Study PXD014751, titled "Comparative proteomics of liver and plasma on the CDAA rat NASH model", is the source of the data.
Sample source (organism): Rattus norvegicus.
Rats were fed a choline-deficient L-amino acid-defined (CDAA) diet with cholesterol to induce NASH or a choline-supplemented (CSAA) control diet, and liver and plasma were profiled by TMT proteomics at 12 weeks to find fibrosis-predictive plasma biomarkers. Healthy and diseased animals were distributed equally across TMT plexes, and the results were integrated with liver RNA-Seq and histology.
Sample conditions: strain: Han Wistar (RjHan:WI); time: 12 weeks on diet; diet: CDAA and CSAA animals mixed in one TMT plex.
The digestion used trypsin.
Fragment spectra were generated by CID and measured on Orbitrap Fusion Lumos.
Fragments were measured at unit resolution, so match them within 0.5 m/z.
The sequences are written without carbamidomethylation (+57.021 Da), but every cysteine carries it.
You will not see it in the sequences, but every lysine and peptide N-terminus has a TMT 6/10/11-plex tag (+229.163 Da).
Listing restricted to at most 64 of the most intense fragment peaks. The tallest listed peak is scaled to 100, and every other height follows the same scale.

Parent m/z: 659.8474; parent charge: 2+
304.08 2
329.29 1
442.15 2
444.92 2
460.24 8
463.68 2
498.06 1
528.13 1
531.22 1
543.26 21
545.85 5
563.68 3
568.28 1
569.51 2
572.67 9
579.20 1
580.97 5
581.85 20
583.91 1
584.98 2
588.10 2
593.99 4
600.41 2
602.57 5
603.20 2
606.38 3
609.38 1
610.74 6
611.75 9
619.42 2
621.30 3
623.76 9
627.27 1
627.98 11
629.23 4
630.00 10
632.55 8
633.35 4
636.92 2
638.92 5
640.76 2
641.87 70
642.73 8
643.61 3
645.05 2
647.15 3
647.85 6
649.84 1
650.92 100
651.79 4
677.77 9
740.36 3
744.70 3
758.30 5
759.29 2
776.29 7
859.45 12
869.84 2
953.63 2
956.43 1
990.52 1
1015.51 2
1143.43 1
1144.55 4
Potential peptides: {"VVDSNDRER": "confident"}
Molecular formula: C50[13C]4H92N17[15N]O20
Measured neutral mass: 1317.680 Da
Residues the ladder does not order: V1-D3, S4-D6
Annotation:
304.08 2 y2
329.29 1 unassigned
442.15 2 unassigned
444.92 2 unassigned
460.24 8 y3
463.68 2 unassigned
498.06 1 unassigned
528.13 1 unassigned
531.22 1 unassigned
543.26 21 b3
545.85 5 unassigned
563.68 3 unassigned
568.28 1 unassigned
569.51 2 unassigned
572.67 9 b8^2
579.20 1 unassigned
580.97 5 unassigned
581.85 20 unassigned
583.91 1 unassigned
584.98 2 unassigned
588.10 2 unassigned
593.99 4 unassigned
600.41 2 unassigned
602.57 5 unassigned
603.20 2 unassigned
606.38 3 unassigned
609.38 1 unassigned
610.74 6 unassigned
611.75 9 unassigned
619.42 2 unassigned
621.30 3 unassigned
623.76 9 unassigned
627.27 1 unassigned
627.98 11 unassigned
629.23 4 unassigned
630.00 10 unassigned
632.55 8 unassigned
633.35 4 unassigned
636.92 2 unassigned
638.92 5 unassigned
640.76 2 unassigned
641.87 70 unassigned
642.73 8 unassigned
643.61 3 unassigned
645.05 2 unassigned
647.15 3 unassigned
647.85 6 unassigned
649.84 1 unassigned
650.92 100 precursor-H2O^2
651.79 4 unassigned
677.77 9 unassigned
740.36 3 unassigned
744.70 3 unassigned
758.30 5 y6-H2O
759.29 2 unassigned
776.29 7 y6
859.45 12 b6
869.84 2 unassigned
953.63 2 unassigned
956.43 1 unassigned
990.52 1 unassigned
1015.51 2 b7
1143.43 1 unassigned
1144.55 4 b8